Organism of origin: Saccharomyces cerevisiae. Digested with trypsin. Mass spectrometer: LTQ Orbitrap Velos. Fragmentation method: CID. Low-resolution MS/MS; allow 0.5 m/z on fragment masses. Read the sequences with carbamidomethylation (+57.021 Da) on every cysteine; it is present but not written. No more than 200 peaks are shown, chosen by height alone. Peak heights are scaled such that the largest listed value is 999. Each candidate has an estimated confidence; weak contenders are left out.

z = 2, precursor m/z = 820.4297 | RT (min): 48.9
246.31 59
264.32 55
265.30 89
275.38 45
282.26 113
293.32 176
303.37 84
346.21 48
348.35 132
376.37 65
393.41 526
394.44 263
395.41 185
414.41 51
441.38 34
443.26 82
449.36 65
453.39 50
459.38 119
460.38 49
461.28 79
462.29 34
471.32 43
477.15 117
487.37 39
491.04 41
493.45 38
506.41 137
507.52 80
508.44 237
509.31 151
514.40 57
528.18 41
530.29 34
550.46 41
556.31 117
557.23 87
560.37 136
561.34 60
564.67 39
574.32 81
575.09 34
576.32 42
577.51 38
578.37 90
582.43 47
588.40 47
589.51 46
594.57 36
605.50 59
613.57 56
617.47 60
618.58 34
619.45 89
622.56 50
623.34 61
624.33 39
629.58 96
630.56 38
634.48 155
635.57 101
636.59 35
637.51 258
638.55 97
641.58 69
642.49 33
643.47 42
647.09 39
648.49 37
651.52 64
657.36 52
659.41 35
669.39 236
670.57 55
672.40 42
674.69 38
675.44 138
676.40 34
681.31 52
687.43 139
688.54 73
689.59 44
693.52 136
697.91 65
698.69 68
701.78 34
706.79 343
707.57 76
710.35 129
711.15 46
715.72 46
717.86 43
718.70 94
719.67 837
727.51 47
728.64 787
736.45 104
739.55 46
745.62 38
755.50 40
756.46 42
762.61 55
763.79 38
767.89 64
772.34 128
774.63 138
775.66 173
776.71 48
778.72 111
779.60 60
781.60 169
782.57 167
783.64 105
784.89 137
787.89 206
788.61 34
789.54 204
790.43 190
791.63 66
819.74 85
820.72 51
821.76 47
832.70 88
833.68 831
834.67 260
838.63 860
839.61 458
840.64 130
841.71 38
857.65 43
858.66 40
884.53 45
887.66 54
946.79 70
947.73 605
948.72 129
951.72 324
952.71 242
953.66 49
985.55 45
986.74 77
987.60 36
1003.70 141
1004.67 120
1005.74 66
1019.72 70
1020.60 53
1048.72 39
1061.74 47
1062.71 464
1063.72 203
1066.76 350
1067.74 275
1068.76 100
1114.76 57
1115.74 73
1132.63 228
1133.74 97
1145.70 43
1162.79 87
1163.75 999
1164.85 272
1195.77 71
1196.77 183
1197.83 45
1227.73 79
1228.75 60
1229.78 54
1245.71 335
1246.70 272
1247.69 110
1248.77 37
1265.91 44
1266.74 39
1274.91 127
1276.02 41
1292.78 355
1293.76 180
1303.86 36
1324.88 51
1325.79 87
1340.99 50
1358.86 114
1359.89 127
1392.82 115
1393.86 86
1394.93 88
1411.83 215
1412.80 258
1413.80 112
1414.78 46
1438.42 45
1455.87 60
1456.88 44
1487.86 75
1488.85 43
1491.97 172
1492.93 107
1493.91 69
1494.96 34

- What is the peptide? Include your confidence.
  ALYETDNPVELLEK(+6) 0.99

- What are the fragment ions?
  y2 +EK(+6) 282.26, y3 +L 395.41, y4 +L 508.44, y5 +E 637.51, y6 +V 736.45, y7 +P 833.68, y8 +N 947.73, y9 +D 1062.71, y10 +T 1163.75, y11 +E 1292.78, y12 +Y 1455.87, y12 2+ 728.64, b3 +ALY 348.35, b5 +ET 578.37, b6 +D 693.52, b9 +NPV 1003.70, b10 +E 1132.63, b11 +L 1245.71, b12 +L 1358.86, b13 +E 1487.86, y2-H2O 264.32, y2-NH3 265.30, y5-H2O 619.45, y10-H2O 1145.70, b4-H2O 459.38, b5-H2O 560.37, b6-H2O 675.44, b7-H2O 789.54, b9-H2O 985.55, b11-H2O 1227.73, a4 449.36, a5 550.46, b4-H2O M+1 460.38, b5-H2O M+1 561.34, y5 M+1 638.55, b6-H2O M+1 676.40, y7 M+1 834.67, y8 M+1 948.72, y9 M+1 1063.72, b10 M+1 1133.74, y10 M+1 1164.85, b11 M+1 1246.70, y11 M+1 1293.76, y12 M+1 1456.88, b13 M+1 1488.85

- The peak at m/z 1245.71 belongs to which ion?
  That's b11 at m/z 1245.71, in other words the first 11 residues (ALYETDNPVEL), charge 1+.

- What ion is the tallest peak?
  Peak m/z 1163.75 -> y10: the last 10 residues (TDNPVELLEK), charge 1+.

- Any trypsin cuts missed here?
  Missed sites: 0.